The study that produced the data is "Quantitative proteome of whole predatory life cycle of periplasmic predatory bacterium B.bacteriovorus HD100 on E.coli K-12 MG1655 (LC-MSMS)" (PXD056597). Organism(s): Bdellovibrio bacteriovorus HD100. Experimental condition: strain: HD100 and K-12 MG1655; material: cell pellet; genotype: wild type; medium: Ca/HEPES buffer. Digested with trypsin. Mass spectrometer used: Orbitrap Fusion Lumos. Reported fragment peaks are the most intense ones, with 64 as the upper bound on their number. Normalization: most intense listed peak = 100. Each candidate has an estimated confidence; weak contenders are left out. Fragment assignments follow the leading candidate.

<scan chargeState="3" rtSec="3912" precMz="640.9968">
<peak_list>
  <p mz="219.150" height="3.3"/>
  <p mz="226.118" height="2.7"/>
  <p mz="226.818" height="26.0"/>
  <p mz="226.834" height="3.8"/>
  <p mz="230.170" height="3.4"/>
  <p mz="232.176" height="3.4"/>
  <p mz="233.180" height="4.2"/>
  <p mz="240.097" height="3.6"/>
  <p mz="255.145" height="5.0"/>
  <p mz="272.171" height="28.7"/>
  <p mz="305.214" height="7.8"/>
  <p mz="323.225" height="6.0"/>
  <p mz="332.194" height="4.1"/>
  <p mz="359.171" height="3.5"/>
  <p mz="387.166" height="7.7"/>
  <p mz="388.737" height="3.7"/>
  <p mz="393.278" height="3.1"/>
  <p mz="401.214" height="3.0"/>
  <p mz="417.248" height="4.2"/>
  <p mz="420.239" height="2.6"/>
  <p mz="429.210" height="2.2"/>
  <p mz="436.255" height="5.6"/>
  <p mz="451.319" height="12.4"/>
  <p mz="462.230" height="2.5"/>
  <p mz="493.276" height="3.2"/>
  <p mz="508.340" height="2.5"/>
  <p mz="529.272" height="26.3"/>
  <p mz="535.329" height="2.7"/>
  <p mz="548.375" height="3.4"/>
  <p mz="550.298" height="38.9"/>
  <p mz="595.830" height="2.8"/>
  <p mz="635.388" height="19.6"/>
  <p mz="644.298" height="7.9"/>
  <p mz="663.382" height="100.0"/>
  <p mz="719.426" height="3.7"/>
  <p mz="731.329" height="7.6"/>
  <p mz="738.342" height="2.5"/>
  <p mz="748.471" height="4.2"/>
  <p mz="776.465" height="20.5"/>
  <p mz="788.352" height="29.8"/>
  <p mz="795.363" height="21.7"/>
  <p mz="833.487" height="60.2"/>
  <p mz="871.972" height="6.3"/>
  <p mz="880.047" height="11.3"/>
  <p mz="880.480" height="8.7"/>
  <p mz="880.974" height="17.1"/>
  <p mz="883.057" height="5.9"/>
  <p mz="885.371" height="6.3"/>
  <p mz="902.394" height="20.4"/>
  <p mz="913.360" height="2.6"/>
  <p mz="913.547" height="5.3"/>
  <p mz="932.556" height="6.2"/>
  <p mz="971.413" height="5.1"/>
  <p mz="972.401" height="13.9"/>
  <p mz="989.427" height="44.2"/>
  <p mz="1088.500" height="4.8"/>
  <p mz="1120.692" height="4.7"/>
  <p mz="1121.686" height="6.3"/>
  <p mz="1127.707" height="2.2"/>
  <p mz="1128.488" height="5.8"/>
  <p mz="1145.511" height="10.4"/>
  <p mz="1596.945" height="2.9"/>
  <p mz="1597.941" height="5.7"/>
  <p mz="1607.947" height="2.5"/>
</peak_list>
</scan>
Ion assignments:
mz,ion
272.171,y(2) +PR
401.214,y(3) +E
529.272,y(4) +Q
644.298,y(5) +D
731.329,y(6) +S
788.352,y(7) +G
902.394,y(8) +N
989.427,y(9) +S
1088.500,y(10) +V
1145.511,y(11) +G
436.255,b(1) +(+304.21)-M
493.276,b(2) +G
550.298,b(3) +G
663.382,b(4) +L
776.465,b(5) +L
833.487,b(6) +G
932.556,b(7) +V
255.145,y(2)-NH3
885.371,y(8)-NH3
971.413,y(9)-H2O
972.401,y(9)-NH3
1128.488,y(11)-NH3
635.388,a(4)
748.471,a(5)
305.214,tag ion
Best candidate: (+304.21)-MGGLLGVSNGSDQEPR
How sure: near certain, 99%
Next best: none in contention
Modifications: a TMTpro tag on the N-terminus
Formula: C73[13C]7H134N22[15N]2O28S
Calculated monoisotopic mass: 1919.9696 Da
Precursor mass error: -0.5 ppm
Explained intensity: 68%
Bond coverage: 14 of 15
Neutral mass: 1919.969 Da